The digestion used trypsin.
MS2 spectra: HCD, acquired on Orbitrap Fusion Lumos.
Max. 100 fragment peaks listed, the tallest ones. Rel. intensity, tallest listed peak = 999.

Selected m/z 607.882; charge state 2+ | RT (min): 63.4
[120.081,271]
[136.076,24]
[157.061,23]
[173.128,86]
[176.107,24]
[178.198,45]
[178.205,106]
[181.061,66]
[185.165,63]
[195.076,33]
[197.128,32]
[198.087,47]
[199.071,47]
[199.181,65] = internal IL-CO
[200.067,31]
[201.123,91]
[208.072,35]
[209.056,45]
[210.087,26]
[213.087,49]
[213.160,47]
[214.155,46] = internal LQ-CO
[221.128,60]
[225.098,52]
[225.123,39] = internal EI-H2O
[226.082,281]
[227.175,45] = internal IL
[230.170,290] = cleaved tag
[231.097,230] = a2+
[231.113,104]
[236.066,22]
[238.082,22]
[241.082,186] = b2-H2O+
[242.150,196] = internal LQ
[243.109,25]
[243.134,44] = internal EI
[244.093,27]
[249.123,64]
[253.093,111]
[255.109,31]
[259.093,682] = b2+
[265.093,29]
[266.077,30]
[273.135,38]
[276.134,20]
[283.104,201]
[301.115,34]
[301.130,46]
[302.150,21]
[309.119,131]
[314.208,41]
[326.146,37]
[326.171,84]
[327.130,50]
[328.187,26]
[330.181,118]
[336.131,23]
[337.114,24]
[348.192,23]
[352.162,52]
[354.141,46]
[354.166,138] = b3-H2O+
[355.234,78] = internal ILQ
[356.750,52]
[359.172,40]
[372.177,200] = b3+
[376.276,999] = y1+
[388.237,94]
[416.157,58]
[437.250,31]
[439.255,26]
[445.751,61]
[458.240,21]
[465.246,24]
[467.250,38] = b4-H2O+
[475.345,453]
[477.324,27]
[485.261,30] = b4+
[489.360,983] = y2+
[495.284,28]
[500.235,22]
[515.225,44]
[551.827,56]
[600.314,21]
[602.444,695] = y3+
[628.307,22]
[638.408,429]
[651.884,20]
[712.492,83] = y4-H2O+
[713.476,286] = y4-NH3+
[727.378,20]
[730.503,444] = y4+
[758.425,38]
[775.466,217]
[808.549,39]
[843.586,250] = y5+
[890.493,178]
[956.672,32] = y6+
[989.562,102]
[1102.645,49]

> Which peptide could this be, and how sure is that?
- EEILQILK(tmt), firm, 99%

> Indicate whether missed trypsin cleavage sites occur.
None were missed.

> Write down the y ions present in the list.
y1, y2, y3, y4, y5 and y6.

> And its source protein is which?
Microsomal triglyceride transfer protein large subunit (Mttp, O08601), residues 342 to 349.